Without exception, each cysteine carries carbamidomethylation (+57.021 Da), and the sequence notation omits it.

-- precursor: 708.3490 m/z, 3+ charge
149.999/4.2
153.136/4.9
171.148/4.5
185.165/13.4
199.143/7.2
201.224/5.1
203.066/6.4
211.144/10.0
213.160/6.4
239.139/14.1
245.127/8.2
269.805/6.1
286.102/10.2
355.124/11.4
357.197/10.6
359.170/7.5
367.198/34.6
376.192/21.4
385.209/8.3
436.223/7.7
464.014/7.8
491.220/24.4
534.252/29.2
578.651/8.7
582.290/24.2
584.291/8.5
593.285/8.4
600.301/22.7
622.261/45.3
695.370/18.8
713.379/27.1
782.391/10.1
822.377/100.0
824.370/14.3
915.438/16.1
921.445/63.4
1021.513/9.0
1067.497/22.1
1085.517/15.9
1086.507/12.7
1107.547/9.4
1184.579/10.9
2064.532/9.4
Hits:
* E(+14.02)LQSQISDTSVVLSMDNSR (85%)
* something else (15%)
Modifications: methylation on E1
Matched intensity: 73%
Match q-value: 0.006
Order not fixed by the main ion series: E1-Q3, S4-Q5, S7-D8, S10-V11, L13-S14, N17-R19
Labelled peaks: 376.192 y3, 491.220 y4, 622.261 y5, 822.377 y7, 921.445 y8, 1107.547 y10, 385.209 b3, 600.301 b5, 713.379 b6, 915.438 b8, 245.127 y2-NH3, 359.170 y3-NH3, 239.139 b2-H2O, 367.198 b3-H2O, 582.290 b5-H2O, 695.370 b6-H2O, 1085.517 b10-H2O, 1086.507 b10-NH3, 1184.579 b11-H2O, 171.148 internal VV-CO, 185.165 internal VL-CO, 199.143 internal VV, 203.066 internal SD, 213.160 internal VL

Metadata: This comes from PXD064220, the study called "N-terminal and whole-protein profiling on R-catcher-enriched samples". This one is from Homo sapiens. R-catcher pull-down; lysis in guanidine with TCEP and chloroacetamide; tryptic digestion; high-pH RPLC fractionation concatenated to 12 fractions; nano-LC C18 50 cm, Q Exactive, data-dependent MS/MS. Sample details: material: cell line lysate, R-catcher-enriched proteins; treatment: R-catcher pull-down (N-terminal arginylation binder); extract: whole-protein tryptic digest, high-pH RPLC fractionated; fraction: high-pH fraction 01. The proteins were cleaved with trypsin. Tandem mass spectra were obtained on Q Exactive by means of HCD fragmentation.